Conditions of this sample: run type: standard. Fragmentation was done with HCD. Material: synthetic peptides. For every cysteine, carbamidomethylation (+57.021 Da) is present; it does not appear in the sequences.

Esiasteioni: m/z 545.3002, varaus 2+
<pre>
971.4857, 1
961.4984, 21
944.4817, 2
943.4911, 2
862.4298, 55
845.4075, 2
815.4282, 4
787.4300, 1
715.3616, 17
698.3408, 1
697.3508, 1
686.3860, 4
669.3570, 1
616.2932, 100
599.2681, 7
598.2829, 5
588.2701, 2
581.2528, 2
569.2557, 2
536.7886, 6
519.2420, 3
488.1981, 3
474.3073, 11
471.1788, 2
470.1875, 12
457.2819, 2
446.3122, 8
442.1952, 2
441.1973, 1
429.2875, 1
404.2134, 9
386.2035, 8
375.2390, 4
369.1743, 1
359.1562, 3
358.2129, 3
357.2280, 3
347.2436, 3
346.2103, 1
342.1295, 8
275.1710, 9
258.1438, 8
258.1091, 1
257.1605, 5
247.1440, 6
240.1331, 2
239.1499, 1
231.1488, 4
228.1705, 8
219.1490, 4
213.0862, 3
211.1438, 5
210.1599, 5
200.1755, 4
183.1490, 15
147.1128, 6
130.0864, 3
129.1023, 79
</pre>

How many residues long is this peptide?
9 amino acid residues.

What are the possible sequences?
- KVFVPDEQK	near certain

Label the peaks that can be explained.
y1 at 147.1128; y2 at 275.1710; y3 at 404.2134; y4 at 519.2420; y5 at 616.2932; y6 at 715.3616; y7 at 862.4298; y8 at 961.4984; b2 at 228.1705; b3 at 375.2390; b4 at 474.3073; b6 at 686.3860; b7 at 815.4282; b8 at 943.4911; y1-H2O at 129.1023; y1-NH3 at 130.0864; y2-H2O at 257.1605; y2-NH3 at 258.1438; y3-H2O at 386.2035; y5-H2O at 598.2829; y5-NH3 at 599.2681; y6-H2O at 697.3508; y6-NH3 at 698.3408; y7-NH3 at 845.4075; b2-H2O at 210.1599; b2-NH3 at 211.1438; b3-H2O at 357.2280; b3-NH3 at 358.2129; b4-NH3 at 457.2819; b6-NH3 at 669.3570; a2 at 200.1755; a3 at 347.2436; a4 at 446.3122; a7 at 787.4300; parent-NH3++ at 536.7886; int PD at 213.0862; int VF-CO at 219.1490; int VF at 247.1440; int EQ at 258.1091; int PDE at 342.1295; int VFV at 346.2103; int VPDE at 441.1973; int PDEQ at 470.1875